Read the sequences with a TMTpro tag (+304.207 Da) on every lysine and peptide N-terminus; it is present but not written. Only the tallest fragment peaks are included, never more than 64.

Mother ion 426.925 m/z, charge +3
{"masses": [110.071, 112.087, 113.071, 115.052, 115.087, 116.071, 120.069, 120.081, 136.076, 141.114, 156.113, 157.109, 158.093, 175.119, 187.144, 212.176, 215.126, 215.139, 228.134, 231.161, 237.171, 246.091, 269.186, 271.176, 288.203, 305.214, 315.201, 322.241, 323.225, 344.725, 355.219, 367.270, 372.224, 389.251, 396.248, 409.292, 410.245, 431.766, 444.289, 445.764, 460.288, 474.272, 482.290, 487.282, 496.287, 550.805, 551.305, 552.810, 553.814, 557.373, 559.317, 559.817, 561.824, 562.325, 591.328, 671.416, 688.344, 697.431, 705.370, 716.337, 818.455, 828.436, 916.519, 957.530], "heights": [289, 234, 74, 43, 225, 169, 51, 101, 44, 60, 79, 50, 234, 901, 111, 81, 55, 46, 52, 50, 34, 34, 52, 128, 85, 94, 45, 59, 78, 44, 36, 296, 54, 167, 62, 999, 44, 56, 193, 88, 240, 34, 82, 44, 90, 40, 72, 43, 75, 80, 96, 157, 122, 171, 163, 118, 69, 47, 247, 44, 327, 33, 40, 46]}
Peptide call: RLNMATLR
Estimated probability: 99%
Molecular formula: C48[13C]7H100N16[15N]2O14S; Intensity explained: 44%; Bond coverage: 7 of 7; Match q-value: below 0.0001; Protein: ATP-dependent RNA helicase A (DHX9, Q08211); Organism: Homo sapiens; Measured neutral mass: 1277.753 Da; Residues whose order the peaks leave open: none
What each peak is:
y1	175.119
y7	818.455
y6	705.370
y4	460.288
immonium R-NH3	112.087
y1-NH3	158.093
y3	389.251
y5	591.328
y2-NH3	271.176
b3-NH3	671.416
cleaved tag	305.214
b6 2+	496.287
b5 2+	445.764
y2	288.203
b2-NH3	557.373
y6-NH3	688.344
y3-NH3	372.224
b1 2+	231.161
y1-H2O	157.109
b4 2+	410.245
b6-H2O 2+	487.282
b3 2+	344.725

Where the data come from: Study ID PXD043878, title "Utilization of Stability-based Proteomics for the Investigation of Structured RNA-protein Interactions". The analysed material came from Homo sapiens. Sample conditions: strain: LNCaP; material: nuclear lysate. Protease for the digest: trypsin. Acquired on Orbitrap Exploris 480 with HCD.